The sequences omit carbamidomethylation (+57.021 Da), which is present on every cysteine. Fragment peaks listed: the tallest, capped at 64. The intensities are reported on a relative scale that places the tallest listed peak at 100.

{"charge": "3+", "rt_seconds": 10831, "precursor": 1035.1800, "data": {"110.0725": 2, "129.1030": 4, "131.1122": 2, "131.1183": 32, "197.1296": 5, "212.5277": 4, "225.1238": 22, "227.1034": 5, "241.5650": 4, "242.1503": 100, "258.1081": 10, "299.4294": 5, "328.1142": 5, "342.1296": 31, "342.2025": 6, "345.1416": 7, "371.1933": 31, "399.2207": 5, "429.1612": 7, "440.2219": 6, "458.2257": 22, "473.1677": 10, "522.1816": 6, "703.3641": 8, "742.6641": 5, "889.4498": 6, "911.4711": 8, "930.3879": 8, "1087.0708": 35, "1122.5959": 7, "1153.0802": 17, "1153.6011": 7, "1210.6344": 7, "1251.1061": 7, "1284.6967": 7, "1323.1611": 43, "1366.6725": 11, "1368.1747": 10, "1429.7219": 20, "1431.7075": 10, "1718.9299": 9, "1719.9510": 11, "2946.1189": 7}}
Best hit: LQESPEDMPAGQTPHTVILFAHNDLVDK with an M+1 precursor, probability 90%
Mods: none; Calculated mass: 3101.5128 Da; Intensity explained: 66%; Bonds covered: 7 of 27; Source protein: DNA replication licensing factor MCM4 (MCM4, P33991); Organism: Homo sapiens; Neutral mass: 3102.518 Da (M+1 peak); Stretches of unproven order: L1-Q2, P5-M8, P9-T13, P14-V17, I18-H22, N23-K28
Explained peaks: 242.1503 b2, 1323.1611 y24^2+, 1087.0708 y20^2+, 342.1296 internal-PED, 371.1933 b3, 225.1238 b2-NH3, 458.2257 b4, 1366.6725 y25^2+, 258.1081 internal-QE, 473.1677 internal-PEDM, 1718.9299 y15, 703.3641 y6, 930.3879 b8, 345.1416 internal-QES, 1284.6967 y11, 1153.6011 y10-H2O, 429.1612 internal-SPED, 227.1034 internal-PE, 129.1030 y1-H2O, 110.0725 imm. H

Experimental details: Source organism: Homo sapiens. The proteins were cleaved with trypsin. Peptides were fragmented with HCD.